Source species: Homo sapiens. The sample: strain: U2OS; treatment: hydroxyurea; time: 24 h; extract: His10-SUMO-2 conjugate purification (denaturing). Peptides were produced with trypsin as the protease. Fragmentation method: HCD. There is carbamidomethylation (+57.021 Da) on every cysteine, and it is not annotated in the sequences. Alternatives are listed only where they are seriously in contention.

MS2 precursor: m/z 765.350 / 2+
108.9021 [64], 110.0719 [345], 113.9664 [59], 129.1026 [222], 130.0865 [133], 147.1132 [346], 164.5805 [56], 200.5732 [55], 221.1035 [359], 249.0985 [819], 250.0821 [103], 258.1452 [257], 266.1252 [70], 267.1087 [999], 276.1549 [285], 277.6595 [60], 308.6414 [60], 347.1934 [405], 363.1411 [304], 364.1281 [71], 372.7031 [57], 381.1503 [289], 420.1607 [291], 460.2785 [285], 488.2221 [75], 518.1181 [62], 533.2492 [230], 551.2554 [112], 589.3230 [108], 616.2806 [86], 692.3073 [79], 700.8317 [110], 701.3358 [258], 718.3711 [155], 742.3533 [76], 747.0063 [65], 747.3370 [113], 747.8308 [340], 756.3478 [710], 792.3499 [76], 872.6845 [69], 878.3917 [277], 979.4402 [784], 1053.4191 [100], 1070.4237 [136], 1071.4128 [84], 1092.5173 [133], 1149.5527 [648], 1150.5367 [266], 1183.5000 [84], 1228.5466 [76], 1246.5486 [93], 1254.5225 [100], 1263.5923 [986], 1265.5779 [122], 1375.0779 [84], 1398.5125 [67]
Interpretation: EHNGLTCEELAEK 99%
PTMs: only the fixed ones; Share of listed intensity explained: 79%; Taxon: Homo sapiens; Stretches of unproven order: none
Peak identities:
imm H: 110.0719
y1-H2O: 129.1026
y1-NH3: 130.0865
y1: 147.1132
b2-H2O: 249.0985
y2-H2O: 258.1452
b2: 267.1087
y2: 276.1549
y3: 347.1934
b3-H2O: 363.1411
b3-NH3: 364.1281
b3: 381.1503
b4-H2O: 420.1607
y4: 460.2785
b5-H2O: 533.2492
b5: 551.2554
y5: 589.3230
b12^2: 692.3073
y12^2: 700.8317
y6-NH3: 701.3358
y6: 718.3711
prec-H2O^2: 756.3478
y7: 878.3917
y8: 979.4402
b9: 1070.4237
y9: 1092.5173
y10: 1149.5527
b10: 1183.5000
y11-NH3: 1246.5486
b11: 1254.5225
y11: 1263.5923